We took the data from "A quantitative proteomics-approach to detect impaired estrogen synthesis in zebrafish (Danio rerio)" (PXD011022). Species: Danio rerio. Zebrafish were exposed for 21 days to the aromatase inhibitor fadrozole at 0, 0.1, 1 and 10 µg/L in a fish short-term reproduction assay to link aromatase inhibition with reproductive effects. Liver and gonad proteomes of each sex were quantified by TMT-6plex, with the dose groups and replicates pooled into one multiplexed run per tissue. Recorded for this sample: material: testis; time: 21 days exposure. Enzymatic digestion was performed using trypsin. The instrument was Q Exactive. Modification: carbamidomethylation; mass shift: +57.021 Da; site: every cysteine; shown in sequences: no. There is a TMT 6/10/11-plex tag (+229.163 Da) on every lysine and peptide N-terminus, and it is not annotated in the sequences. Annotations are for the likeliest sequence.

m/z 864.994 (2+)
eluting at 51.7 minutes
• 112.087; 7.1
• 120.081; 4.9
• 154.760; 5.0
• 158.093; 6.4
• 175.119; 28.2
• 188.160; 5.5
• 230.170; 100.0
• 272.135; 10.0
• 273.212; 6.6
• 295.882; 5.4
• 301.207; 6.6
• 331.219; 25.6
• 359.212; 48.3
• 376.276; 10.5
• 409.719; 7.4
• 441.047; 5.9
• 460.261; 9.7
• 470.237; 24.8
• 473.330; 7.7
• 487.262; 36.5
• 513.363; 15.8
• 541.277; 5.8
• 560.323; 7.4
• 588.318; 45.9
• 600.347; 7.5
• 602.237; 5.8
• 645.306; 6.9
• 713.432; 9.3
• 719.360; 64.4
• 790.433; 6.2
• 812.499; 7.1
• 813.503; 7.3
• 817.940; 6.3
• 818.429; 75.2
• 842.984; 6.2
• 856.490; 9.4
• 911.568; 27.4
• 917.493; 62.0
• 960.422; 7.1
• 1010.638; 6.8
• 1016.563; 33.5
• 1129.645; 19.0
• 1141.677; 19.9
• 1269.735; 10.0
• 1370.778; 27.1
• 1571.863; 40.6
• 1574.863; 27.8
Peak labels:
- 112.087: Imm-R-NH3
- 158.093: y1-NH3
- 175.119: y1
- 230.170: intact tag
- 272.135: y2-NH3
- 331.219: a1
- 359.212: b1
- 460.261: b2
- 470.237: y4-NH3
- 487.262: y4
- 560.323: a3
- 588.318: b3
- 600.347: y5
- 713.432: y6
- 719.360: b4
- 790.433: a5
- 812.499: y7
- 813.503: y7 iso1
- 818.429: b5
- 856.490: precursor-NH3²⁺
- 911.568: y8
- 917.493: b6
- 1010.638: y9
- 1016.563: b7
- 1129.645: b8
- 1141.677: y10
- 1269.735: y11
- 1370.778: y12
Proposed sequence: ETQMVVVILPTNR - 99%
Chemical formula: C73[13C]4H134N19[15N]O22S
Theoretical neutral mass: 1727.9807 Da
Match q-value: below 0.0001
From protein: Piwi-like protein 1 (piwil1, Q8UVX0)
Residues: 549-561
Species: Danio rerio
Measured neutral mass: 1727.973 Da
Order not fixed by the main ion series: P10-N12